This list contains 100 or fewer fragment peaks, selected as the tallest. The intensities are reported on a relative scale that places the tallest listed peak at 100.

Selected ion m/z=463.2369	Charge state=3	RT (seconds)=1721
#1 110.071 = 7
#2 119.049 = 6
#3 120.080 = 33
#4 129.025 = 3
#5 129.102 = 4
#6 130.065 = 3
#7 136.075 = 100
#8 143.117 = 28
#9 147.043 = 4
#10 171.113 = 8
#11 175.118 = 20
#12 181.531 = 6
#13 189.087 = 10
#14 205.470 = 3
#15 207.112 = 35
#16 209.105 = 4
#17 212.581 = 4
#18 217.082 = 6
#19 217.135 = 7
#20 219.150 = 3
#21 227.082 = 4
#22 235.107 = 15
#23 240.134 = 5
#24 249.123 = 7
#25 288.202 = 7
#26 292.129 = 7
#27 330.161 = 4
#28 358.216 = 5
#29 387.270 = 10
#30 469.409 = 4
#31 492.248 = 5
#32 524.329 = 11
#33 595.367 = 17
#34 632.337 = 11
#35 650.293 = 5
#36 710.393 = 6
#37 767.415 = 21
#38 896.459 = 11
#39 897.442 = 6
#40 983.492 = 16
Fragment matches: 175.118 = y1, 288.202 = y2, 387.270 = y3, 524.329 = y4, 595.367 = y5, 710.393 = y6, 767.415 = y7, 896.459 = y8, 983.492 = y9, 235.107 = b2, 292.129 = b3, 492.248 = b5, 207.112 = a2, 143.117 = int(GL-28), 171.113 = int(GL), 189.087 = int(SE-28), 209.105 = int(AH), 217.082 = int(SE), 110.071 = imm H, 136.075 = imm Y
Assignment: YAGLSEGDAHVIR (near certain)
Mods: none | Calculated mass: 1386.6892 Da | Precursor error: -0.2 ppm | Intensity explained: 73% | Cleavages seen: 11 of 12 | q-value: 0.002 | Order not shown by the fragments: Y1-A2

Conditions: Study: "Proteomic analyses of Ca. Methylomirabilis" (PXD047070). Sample species: Methylomirabilis (SeqCode). Sample details: treatment: methane-dependent complete denitrification; method: LC-MS/MS data-dependent acquisition. The protein sample was treated with trypsin for digestion. Fragmentation type: HCD.